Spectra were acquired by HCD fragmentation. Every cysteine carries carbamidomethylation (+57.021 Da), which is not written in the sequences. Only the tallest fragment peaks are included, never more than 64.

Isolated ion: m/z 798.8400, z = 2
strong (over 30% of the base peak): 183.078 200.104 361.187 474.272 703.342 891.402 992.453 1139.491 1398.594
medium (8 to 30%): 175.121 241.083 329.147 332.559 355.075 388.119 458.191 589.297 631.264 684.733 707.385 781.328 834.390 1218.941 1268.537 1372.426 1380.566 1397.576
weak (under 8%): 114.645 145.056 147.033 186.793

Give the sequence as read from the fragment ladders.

Converting the precursor at m/z 798.8400 (2+) to neutral mass gives 1595.665 Da.

Reading the y ions from the C-terminus, with water plus a proton (19.018) as the start:
y1 175.121: +156.103 = R
y(n) 361.187: +186.066 = perhaps W, or A + D, or E + G (order unknown)
y(n) 474.272: +113.085 = L/I
y(n) 589.297: +115.025 = D
y(n) 703.342: +114.045 = N
y(n) 834.390: +131.048 = M
y(n) 891.402: +57.012 = G
y(n) 992.453: +101.051 = T
y(n) 1139.491: +147.038 = M(+15.99)
y(n) 1268.537: +129.046 = E
y(n) 1397.576: +129.039 = E
MH+ - last y ion: 199.10 = perhaps A + Q (order unknown)

b series | from N-terminus | start H+ (1.007):
b2 200.104: +199.097 = perhaps A + Q (order unknown)
b3 329.147: +129.043 = E
b4 458.191: +129.044 = E

These singly charged ions give only part of the sequence: (199.097 Da)EEM[+15.9949]TGMNDL(186.066 Da)R. Leu and Ile weigh the same, so both are written L.

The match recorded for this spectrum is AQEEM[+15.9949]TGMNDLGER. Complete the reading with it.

The gap of 199.097 is AQ, calculated 199.096.
The gap of 186.066 is GE, calculated 186.064.
Whole peptide: calculated 1595.656 Da, measured 1595.665.

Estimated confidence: 99%
Peaks accounted for: 175.12 (y1), 183.08 (b2-NH3), 200.10 (b2), 329.15 (b3), 361.19 (y3), 458.19 (b4), 474.27 (y4), 589.30 (y5), 703.34 (y6), 834.39 (y7), 891.40 (y8), 992.45 (y9), 1139.49 (y10), 1268.54 (y11), 1397.58 (y12)